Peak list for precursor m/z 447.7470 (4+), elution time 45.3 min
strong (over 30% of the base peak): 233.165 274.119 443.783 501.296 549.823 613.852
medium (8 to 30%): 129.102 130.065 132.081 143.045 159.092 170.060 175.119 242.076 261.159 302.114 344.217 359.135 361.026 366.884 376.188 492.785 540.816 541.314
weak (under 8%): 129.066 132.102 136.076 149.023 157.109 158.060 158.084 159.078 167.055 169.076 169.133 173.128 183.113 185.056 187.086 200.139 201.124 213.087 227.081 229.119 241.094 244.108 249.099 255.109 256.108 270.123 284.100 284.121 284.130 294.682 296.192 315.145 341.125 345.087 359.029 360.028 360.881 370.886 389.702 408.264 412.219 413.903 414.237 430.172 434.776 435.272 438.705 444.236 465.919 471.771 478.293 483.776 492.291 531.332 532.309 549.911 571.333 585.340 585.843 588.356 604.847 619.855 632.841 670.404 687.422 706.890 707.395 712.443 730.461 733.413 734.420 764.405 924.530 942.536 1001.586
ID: FLDWGAPN[Deamidated]AKVGSLRR
Confidence: high
Modifications: deamidation on N8
Error: +6.2 ppm
Explained intensity: 75%
Backbone bonds with an ion: 12 of 15
Protein: Gamma-crystallin B (CRYGB, P07316)
Protein positions: 155-170
Taxon: Homo sapiens
Matched peaks: 129.066 -> internal GA, 157.109 -> y1-H2O, 159.092 -> imm. W, 173.128 -> internal SL-CO, 175.119 -> y1, 183.113 -> internal SL-H2O, 200.139 -> internal AK, 201.124 -> internal SL, 213.087 -> internal PN[Deamidated], 229.119 -> internal LD, 233.165 -> a2, 244.108 -> internal WG, 261.159 -> b2, 274.119 -> internal DW-CO, 294.682 -> y5²⁺, 296.192 -> y8³⁺, 302.114 -> internal DW, 315.145 -> internal WGA, 344.217 -> y6²⁺, 359.135 -> internal DWG, 366.884 -> y10³⁺, 376.188 -> b3, 408.264 -> y7²⁺, 412.219 -> internal PN[Deamidated]AK, 414.237 -> internal N[Deamidated]AKV, 430.172 -> internal DWGA, 434.776 -> y8-H2O²⁺, 435.272 -> y8-NH3²⁺, 443.783 -> y8²⁺, 492.291 -> y9-H2O²⁺, 492.785 -> y9-NH3²⁺, 501.296 -> y9²⁺, 531.332 -> y4, 540.816 -> y10-H2O²⁺, 541.314 -> y10-NH3²⁺, 549.823 -> y10²⁺, 571.333 -> y5-NH3, 585.340 -> y11²⁺, 585.843 -> y11²⁺ iso1, 588.356 -> y5, 604.847 -> y12-H2O²⁺, 613.852 -> y12²⁺, 670.404 -> y6-NH3, 687.422 -> y6, 706.890 -> y13²⁺, 707.395 -> y13²⁺ iso1, 764.405 -> y14²⁺, 1001.586 -> y9

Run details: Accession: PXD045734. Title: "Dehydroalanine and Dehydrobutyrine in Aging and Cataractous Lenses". Taxon: Homo sapiens. Lens regions homogenized and split into water-soluble, urea-soluble and urea-insoluble fractions; reduced, alkylated, trypsin-digested, STAGE-tip cleaned; nanoLC C18 90-min gradient, Q Exactive Plus, data-dependent HCD MS/MS. The sample: material: lens fiber cells; extract: urea-insoluble fraction; lens region: outer nucleus. The digesting enzyme was trypsin. Ions fragmented via HCD.